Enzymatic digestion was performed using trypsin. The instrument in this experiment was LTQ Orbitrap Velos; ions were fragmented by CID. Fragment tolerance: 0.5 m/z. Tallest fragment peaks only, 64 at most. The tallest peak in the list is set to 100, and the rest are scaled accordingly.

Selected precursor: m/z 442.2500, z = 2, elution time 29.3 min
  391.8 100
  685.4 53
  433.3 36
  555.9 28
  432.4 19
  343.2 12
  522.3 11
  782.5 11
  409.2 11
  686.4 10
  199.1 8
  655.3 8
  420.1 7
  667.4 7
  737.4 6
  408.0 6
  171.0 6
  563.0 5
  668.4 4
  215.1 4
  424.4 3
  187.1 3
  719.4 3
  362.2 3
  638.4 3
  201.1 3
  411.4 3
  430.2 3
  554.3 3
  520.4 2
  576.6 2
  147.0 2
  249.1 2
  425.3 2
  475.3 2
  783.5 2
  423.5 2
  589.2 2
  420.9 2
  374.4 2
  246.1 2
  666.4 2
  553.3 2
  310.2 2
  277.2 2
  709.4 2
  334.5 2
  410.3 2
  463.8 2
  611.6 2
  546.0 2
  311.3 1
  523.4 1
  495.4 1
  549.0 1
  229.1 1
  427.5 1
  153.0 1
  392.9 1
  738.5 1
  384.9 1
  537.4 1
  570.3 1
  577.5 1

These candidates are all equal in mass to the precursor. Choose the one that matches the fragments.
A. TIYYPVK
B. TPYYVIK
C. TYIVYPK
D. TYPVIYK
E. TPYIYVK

The answer is TPYIYVK, option E. b and y ions matched in the spectrum: 8 for A, 9 for B, 5 for C, 8 for D and 13 for E.

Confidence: 99%
Labelled peaks:
m/z 147.0: y1
m/z 409.2: y3
m/z 522.3: y4
m/z 685.4: y5
m/z 343.2: y5²⁺
m/z 782.5: y6
m/z 391.8: y6²⁺
m/z 199.1: b2
m/z 362.2: b3
m/z 475.3: b4
m/z 638.4: b5
m/z 737.4: b6
m/z 667.4: y5-H2O
m/z 719.4: b6-H2O
m/z 171.0: a2
m/z 433.3: precursor-H2O²⁺
m/z 410.3: y3 isotope
m/z 523.4: y4 isotope
m/z 686.4: y5 isotope
m/z 738.5: b6 isotope
m/z 783.5: y6 isotope